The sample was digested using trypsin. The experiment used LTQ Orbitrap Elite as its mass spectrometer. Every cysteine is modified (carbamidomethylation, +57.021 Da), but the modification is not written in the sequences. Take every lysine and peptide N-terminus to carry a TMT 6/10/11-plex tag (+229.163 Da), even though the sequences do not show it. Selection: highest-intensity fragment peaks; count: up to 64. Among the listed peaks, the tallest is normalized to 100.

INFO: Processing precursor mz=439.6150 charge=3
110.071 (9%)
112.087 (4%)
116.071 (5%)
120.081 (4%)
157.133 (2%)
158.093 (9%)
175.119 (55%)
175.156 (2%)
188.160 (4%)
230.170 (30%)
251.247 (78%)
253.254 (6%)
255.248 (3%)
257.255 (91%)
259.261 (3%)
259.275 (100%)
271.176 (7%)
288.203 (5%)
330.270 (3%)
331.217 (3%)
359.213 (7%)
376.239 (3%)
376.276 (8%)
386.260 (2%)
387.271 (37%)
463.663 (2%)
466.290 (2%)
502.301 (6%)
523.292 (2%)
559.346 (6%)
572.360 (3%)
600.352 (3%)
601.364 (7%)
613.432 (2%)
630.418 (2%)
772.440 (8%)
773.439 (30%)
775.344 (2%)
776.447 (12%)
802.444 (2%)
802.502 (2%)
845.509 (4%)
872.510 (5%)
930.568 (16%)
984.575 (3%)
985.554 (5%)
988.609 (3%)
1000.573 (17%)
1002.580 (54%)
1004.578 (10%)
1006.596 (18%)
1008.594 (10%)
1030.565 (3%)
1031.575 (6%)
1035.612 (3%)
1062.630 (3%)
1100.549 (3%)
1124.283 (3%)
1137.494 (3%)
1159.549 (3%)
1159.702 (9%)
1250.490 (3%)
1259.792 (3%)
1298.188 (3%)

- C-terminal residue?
  Arginine (R).

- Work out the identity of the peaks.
  - 112.09: Imm-R-NH3
- 158.09: y(1)-NH3
- 175.12: y(1)
- 230.17: tag ion
- 271.18: y(2)-NH3
- 288.20: y(2)
- 331.22: a(1)
- 359.21: b(1)
- 387.27: y(3)
- 502.30: y(4)
- 572.36: int KVD
- 601.36: y(5)
- 930.57: b(4)

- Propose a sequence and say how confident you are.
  {"EKVDVLR": "99%"}

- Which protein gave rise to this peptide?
  Cystathionine beta-synthase (MGAL_10B066050, A0A8B6FZ20), residues 153 to 159.

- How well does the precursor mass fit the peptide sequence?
  The error is +0.2 ppm, given a calculated m/z of 439.6149.

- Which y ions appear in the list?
  y1, y2, y3, y4 and y5.